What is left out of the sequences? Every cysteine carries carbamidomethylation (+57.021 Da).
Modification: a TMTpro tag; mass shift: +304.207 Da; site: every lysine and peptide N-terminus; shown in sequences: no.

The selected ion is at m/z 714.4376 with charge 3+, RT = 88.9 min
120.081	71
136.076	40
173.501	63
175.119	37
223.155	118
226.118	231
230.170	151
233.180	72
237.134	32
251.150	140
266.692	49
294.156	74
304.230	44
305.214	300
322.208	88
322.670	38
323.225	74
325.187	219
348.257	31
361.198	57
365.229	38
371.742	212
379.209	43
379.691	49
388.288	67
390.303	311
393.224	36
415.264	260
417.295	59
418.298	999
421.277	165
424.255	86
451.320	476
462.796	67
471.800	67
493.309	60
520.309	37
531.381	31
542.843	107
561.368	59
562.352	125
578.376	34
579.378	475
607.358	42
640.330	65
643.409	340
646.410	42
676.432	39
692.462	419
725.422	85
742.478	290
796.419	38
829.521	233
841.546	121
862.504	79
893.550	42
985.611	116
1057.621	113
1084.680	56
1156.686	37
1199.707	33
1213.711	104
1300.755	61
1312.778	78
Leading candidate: LPQVVTDVGVHLQK
Confidence: secure, 99%
PTMs: only the fixed ones | Elemental formula: C85[13C]14H167N21[15N]4O26 | Share of listed intensity explained: 78% | Bond coverage: 12 of 13 | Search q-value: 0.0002 | Source protein: Volume-regulated anion channel subunit LRRC8A (Lrrc8a, Q4V8I7) | Organism: Rattus norvegicus | Residues the ladder does not order: P2-Q3
Annotated peaks: int HL-CO at 223.155, int PQ at 226.118, int VH at 237.134, int HL at 251.150, int GVH at 294.156, whole tag at 305.214, int PQV at 325.187, int HLQ at 379.209, a1 at 390.303, int VGVH at 393.224, y4 2+ at 415.264, b1 at 418.298, int PQVV at 424.255, y1 at 451.320, y6 2+ at 493.309, y7 2+ at 542.843, y2-H2O at 561.368, y2-NH3 at 562.352, y2 at 579.378, int PQVVTD at 640.330, b3 at 643.409, y3 at 692.462, b11 2+ at 725.422, b4 at 742.478, y4 at 829.521, b5 at 841.546, y13 2+ at 862.504, y6 at 985.611, b7 at 1057.621, y7 at 1084.680, b8 at 1156.686, y8 at 1199.707, b9 at 1213.711, y9 at 1300.755, b10 at 1312.778

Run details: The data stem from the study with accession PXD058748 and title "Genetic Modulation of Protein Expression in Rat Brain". The sample under study is from Rattus norvegicus. Sample details: material: whole brain. Protease: trypsin. Spectra were recorded on Orbitrap Fusion using HCD fragmentation.